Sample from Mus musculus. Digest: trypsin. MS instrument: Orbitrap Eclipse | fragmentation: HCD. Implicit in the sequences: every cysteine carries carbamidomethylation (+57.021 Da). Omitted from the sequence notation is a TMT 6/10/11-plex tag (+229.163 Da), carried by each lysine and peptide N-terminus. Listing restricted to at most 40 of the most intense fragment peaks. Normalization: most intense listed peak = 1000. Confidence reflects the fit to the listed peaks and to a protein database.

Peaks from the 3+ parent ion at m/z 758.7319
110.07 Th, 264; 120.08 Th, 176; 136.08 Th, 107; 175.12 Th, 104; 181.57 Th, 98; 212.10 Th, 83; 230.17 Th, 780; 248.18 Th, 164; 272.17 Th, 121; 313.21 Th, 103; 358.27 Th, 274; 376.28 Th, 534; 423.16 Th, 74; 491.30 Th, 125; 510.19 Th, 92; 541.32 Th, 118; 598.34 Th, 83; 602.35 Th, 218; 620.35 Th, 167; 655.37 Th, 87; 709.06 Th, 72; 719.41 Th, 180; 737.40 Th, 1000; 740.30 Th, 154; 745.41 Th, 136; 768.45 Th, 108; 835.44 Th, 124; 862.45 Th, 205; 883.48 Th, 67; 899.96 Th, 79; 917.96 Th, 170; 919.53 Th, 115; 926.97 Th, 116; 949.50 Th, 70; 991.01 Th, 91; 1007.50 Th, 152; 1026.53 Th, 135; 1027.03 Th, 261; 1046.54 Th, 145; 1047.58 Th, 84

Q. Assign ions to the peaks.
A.
376.28  y1
491.30  y2
620.35  y3
719.41  y4
919.53  y6
1047.58  y8
602.35  y9 2+
835.44  y13 2+
899.96  y14 2+
949.50  y15 2+
358.27  y1-H2O
541.32  b3-CH4SO
598.34  b4-CH4SO
745.41  b5-CH4SO
1007.50  b7-CH4SO
737.40  prec-CH4SO 3+
120.08  imm. F
230.17  tag ion

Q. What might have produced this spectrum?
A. M(+15.99)VEGFFDRGASIVEDK
Conf.: 99%

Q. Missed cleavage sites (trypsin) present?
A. Missed after R8; count 1.

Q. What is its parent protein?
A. Glutamate dehydrogenase 1, mitochondrial (Glud1, P26443), residues 69 to 84.